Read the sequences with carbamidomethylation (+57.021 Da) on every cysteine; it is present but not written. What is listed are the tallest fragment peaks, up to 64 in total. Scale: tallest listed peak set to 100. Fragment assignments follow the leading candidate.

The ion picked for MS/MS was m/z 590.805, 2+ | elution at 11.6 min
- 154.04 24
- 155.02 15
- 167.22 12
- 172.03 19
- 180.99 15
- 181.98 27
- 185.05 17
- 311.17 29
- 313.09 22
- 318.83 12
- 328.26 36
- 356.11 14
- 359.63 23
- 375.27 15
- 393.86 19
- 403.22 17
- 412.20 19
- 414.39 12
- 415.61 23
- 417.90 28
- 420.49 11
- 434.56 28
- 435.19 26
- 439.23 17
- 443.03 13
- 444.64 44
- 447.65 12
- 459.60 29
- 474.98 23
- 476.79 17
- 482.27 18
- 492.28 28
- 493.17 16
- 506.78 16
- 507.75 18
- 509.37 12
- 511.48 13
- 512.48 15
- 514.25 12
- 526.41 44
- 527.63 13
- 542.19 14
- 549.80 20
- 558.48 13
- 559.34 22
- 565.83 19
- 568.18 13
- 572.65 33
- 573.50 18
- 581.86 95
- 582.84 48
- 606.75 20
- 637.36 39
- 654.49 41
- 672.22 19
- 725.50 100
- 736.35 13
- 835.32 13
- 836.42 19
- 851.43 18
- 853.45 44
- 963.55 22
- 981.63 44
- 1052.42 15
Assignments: y1-H2O (167.22) | b3-NH3 (311.17) | b3 (328.26) | y3 (412.20) | b4-NH3 (439.23) | b5-H2O or y4-NH3 (509.37) | y4 (526.41) | precursor-H2O 2+ (581.86) | b6-H2O (637.36) | y5 (654.49) | y6 (725.50) | y7 (853.45) | y8 (981.63)
First choice: QAQQAQNVQR(+10.01)
ID confidence: 99%
Next best: n/a
Modifications: a heavy SILAC label on R10
Calculated monoisotopic mass: 1179.5984 Da
Intensity explained: 35%
Source protein: Suppressor of SWI4 1 homolog (PPAN, Q9NQ55)
Location: 326-335
Protein's organism: Homo sapiens
Measured neutral mass: 1179.595 Da
Order not fixed by the main ion series: Q1-A2, V8-R10

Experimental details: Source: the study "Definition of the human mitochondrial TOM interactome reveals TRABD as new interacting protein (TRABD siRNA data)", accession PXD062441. Material from Homo sapiens was analysed. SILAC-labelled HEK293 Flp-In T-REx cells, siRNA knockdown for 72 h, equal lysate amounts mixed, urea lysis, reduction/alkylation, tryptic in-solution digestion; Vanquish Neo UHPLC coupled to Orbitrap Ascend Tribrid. Experimental condition: strain: HEK293 Flp-In T-REx; material: whole cell lysate; medium: SILAC DMEM high glucose with 10% dialyzed FBS; time: 72 h after siRNA transfection; silac mix: TRABD siRNA versus non-targeting siRNA. Digest: trypsin. Fragmentation by HCD; spectra measured on Orbitrap Ascend. Fragments were measured at unit resolution, so match them within 0.5 m/z.